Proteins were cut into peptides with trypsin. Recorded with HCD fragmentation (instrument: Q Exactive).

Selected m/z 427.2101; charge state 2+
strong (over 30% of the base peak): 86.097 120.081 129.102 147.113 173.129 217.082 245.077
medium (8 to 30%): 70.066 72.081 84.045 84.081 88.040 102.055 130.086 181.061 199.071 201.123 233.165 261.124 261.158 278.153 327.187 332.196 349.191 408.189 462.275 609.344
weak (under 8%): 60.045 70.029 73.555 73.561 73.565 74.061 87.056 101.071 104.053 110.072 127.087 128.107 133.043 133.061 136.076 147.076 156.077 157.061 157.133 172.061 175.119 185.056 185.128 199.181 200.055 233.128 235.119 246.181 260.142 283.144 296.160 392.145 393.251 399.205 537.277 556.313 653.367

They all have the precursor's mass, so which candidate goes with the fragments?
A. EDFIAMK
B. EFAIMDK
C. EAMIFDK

Answer: A
Matched fragment ions of the b and y series: 7 for A, 1 for B and 1 for C.

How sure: 95%
Ions assigned: 84.045 (imm. E-H2O), 84.081 (imm. K-NH3), 86.097 (imm. L/I), 88.040 (imm. D), 102.055 (a(1)+), 104.053 (imm. M), 120.081 (imm. F), 129.102 (y(1)-H2O+), 130.086 (y(1)-NH3+), 147.113 (y(1)+), 157.133 (int IA-CO), 185.128 (int IA), 217.082 (a(2)+), 233.165 (int FI-CO), 245.077 (b(2)+), 260.142 (y(2)-H2O+), 261.124 (y(2)-NH3+), 261.158 (int FI), 278.153 (y(2)+), 332.196 (int FIA), 349.191 (y(3)+), 392.145 (b(3)+), 462.275 (y(4)+), 609.344 (y(5)+)